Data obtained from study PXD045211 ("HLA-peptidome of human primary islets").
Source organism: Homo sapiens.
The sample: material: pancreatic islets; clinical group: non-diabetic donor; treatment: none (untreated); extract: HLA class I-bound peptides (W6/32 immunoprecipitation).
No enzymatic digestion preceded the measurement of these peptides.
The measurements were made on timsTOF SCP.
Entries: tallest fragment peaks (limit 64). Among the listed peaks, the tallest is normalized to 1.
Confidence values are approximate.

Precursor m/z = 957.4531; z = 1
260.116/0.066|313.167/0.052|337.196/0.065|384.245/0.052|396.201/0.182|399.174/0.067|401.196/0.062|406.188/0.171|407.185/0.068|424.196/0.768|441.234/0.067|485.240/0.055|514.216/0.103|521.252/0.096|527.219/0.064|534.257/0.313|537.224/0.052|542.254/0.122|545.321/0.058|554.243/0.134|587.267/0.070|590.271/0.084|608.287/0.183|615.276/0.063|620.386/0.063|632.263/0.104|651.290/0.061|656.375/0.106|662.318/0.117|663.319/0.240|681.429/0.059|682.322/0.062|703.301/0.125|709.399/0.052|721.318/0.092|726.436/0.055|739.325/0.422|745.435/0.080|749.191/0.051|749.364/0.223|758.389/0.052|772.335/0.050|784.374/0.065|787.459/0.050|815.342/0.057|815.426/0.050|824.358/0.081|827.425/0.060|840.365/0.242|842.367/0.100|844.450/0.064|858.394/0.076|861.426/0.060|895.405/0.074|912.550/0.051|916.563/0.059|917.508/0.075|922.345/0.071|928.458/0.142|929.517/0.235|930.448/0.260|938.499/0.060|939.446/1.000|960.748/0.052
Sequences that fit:
#1 HASQPSMTV, 99%
Modifications: none
Formula: C39H64N12O14S
Error: +7.6 ppm
Share of listed intensity explained: 49%
Cleavages seen: 7 of 8
Measured neutral mass: 956.446 Da
Stretches of unproven order: H1-A2
Labelled peaks: y5 = 534.257, y6 = 662.318, y7 = 749.364, b4 = 424.196, b5 = 521.252, b6 = 608.287, b7 = 739.325, b8 = 840.365, b4-H2O = 406.188, b4-NH3 = 407.185, b6-H2O = 590.271, b7-H2O = 721.318, a4 = 396.201, prec-H2O = 939.446